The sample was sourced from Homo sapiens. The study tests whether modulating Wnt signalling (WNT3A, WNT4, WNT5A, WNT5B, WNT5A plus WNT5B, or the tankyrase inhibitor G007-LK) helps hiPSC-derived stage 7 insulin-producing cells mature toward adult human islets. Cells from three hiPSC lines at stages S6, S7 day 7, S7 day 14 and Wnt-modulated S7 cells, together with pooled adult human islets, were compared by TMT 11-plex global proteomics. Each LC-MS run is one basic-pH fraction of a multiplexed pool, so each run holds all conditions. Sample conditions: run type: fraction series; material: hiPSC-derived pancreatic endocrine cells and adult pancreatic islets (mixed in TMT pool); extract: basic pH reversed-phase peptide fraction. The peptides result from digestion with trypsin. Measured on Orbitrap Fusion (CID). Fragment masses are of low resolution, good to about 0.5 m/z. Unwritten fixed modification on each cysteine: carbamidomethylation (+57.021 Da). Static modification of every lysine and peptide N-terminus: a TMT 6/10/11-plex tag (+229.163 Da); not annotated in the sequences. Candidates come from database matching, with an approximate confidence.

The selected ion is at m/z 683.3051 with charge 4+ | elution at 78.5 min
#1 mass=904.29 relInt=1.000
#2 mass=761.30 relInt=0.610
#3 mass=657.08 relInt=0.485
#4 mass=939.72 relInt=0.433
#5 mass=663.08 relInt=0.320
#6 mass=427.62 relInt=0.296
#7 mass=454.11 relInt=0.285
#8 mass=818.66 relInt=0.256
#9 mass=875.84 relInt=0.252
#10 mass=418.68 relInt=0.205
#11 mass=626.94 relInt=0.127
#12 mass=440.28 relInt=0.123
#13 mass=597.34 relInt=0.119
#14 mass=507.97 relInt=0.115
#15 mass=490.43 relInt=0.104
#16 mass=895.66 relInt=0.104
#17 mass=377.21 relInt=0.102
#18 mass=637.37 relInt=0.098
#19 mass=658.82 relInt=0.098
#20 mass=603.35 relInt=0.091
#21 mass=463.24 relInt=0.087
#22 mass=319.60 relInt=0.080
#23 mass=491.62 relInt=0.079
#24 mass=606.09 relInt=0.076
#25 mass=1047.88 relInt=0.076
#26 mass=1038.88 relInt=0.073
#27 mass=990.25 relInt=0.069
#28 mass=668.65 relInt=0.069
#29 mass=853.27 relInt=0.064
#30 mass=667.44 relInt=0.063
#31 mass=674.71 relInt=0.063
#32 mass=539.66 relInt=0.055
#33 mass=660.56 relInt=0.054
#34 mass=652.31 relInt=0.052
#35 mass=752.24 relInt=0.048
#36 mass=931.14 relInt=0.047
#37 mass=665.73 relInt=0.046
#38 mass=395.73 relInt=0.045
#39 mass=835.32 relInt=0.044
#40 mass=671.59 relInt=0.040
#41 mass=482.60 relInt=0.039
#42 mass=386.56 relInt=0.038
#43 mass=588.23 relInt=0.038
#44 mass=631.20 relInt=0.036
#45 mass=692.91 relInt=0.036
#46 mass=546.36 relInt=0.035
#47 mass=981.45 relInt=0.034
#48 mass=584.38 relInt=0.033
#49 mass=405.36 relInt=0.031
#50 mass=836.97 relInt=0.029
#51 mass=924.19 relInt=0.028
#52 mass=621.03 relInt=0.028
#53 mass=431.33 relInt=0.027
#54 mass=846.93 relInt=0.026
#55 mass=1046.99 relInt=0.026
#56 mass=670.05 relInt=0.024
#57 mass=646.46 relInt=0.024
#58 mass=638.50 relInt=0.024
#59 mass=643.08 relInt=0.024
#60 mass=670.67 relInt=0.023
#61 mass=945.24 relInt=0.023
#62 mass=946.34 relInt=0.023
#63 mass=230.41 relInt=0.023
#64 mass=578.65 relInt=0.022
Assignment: M[Oxidation]IM[Oxidation]DTAGNDPYCFVEFHEHR (high, 99%)
Mass error: +1.4 ppm
Share of listed intensity explained: 50%
Bonds covered: 8 of 19
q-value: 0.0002
From protein: Cytotoxic granule associated RNA binding protein TIA1 (TIA1, P31483)
Protein's organism: Homo sapiens
What each peak is:
b1: 377.21
y6^2+ or b5^2+: 427.62
b2: 490.43
y11^3+: 507.97
y14^3+: 603.35
y15^3+: 626.94
b3: 637.37
b3 13C: 638.50
y11^2+: 761.30
y12^2+: 818.66
y13^2+: 875.84
y14^2+: 904.29
y15^2+: 939.72
b7: 981.45